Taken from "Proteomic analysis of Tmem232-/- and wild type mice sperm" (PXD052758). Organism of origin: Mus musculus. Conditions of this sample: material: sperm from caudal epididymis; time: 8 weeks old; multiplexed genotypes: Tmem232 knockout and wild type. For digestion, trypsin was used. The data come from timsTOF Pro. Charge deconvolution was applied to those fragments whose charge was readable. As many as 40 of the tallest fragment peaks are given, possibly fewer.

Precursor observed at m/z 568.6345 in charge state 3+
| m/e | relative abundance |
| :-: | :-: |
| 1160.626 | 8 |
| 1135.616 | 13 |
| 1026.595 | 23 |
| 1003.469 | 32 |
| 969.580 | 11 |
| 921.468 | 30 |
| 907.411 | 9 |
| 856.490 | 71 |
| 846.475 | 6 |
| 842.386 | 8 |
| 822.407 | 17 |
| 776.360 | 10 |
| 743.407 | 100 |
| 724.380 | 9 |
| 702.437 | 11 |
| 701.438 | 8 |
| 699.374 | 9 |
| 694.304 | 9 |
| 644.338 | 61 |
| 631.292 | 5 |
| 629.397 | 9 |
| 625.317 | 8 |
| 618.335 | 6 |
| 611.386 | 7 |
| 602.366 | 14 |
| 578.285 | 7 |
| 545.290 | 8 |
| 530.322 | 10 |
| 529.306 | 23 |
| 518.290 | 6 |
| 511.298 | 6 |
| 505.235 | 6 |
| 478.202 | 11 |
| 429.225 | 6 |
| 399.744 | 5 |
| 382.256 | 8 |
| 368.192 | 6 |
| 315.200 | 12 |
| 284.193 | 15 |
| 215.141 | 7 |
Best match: APDFIPAFSEVSKPAK
ID confidence: very likely, 90%
Runners-up: none
Modifications: none
Elemental formula: C80H122N18O23
Error: -6.7 ppm
Explained intensity: 7%
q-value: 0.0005
Species: Mus musculus
Precursor neutral mass: 1702.882 Da
Order not fixed by the main ion series: A1-I5, P6-E10, S12-K13, P14-K16
Peak identities: {"315.20": "y3", "530.32": "y5", "611.39": "y6-H2O", "629.40": "y6", "1160.63": "y11"}